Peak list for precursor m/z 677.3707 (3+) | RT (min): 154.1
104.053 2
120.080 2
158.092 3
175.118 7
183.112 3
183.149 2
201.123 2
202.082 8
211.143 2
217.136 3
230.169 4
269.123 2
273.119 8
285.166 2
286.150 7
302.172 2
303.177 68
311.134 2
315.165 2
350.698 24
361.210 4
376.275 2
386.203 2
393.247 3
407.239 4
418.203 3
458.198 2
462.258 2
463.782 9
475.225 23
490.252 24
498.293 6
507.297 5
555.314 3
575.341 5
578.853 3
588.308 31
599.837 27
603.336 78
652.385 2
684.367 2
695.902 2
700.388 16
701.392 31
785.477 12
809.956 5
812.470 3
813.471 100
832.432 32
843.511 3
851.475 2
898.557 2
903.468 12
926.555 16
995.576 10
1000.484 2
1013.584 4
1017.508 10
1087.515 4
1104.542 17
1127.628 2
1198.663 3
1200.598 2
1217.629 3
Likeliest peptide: (+229.16)-MELPIISNAMLIGDQR
Match probability: 99%
Lower-ranked matches: none
PTMs: a TMT 6/10/11-plex tag on the N-terminus; Elemental formula: C85[13C]4H153N22[15N]O26S2; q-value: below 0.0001
Identified fragments:
175.118 y1
303.177 y2
418.203 y3
475.225 y4
588.308 y5
701.392 y6
832.432 y7
903.468 y8
1017.508 y9
1104.542 y10
1217.629 y11
361.210 b1
490.252 b2
603.336 b3
700.388 b4
813.471 b5
926.555 b6
1013.584 b7
1127.628 b8
1198.663 b9
158.092 y1-17
285.166 y2-18
286.150 y2-17
458.198 y4-17
684.367 y6-17
1000.484 y9-17
1087.515 y10-17
1200.598 y11-17
995.576 b7-18
462.258 a2
575.341 a3
785.477 a5
898.557 a6
183.112 int(IS-18)
183.149 int(LP-28)
201.123 int(IS)
202.082 int(SN)
211.143 int(LP)
273.119 int(SNA)
315.165 int(ISN)
386.203 int(ISNA)
104.053 imm(M)
230.169 whole tag

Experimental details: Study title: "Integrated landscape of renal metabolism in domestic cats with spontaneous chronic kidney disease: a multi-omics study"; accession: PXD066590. Species of origin: Felis catus. Sample details: material: kidney cortex. The digesting enzyme was trypsin. The experiment used Orbitrap Fusion Lumos as its mass spectrometer.